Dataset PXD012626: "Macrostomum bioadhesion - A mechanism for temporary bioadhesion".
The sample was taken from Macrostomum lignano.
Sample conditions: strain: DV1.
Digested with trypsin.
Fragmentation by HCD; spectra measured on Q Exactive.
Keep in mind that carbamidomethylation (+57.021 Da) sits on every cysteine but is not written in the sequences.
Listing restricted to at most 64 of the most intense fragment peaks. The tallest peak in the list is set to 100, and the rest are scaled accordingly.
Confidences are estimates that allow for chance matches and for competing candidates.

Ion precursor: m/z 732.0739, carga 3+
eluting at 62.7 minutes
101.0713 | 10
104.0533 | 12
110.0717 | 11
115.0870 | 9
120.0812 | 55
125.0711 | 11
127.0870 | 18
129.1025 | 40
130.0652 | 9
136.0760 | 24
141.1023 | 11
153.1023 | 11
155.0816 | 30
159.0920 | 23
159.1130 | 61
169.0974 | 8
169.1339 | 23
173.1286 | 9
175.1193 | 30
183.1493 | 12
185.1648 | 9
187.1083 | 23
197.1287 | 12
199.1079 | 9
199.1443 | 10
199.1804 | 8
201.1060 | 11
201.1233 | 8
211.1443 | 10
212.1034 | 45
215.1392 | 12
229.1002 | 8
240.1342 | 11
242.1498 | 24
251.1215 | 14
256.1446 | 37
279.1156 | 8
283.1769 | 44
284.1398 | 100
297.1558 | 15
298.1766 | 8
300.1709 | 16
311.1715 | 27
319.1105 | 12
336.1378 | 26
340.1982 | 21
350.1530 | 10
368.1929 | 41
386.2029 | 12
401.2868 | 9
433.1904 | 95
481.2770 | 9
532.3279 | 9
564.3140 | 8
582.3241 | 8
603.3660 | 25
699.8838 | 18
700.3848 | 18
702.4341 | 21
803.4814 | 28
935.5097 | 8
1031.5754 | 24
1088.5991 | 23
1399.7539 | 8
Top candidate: SVAGAITPVPGGVGPMTVAMLLR
Certainty: secure
Mods: none
Precursor error: -0.7 ppm
Explained intensity: 39%
Cleavages seen: 11 of 22
Annotated peaks: a2 = 159.11 | int PGG = 212.10 | b5-H2O = 368.19 | y1 = 175.12 | y7 = 803.48 | int VPGG = 311.17 | y5 = 603.37 | y9 = 1031.58 | int GAI = 242.15 | b2 = 187.11 | y10 = 1088.60 | y6 = 702.43 | y14^2+i = 700.38 | y14^2 = 699.88 | b4-H2O = 297.16 | imm(M) = 104.05 | b5 = 386.20 | b3-H2O = 240.13 | y3 = 401.29 | b6-H2O = 481.28 | y4 = 532.33 | b2-H2O = 169.10 | b7-H2O = 582.32 | int TPV = 298.18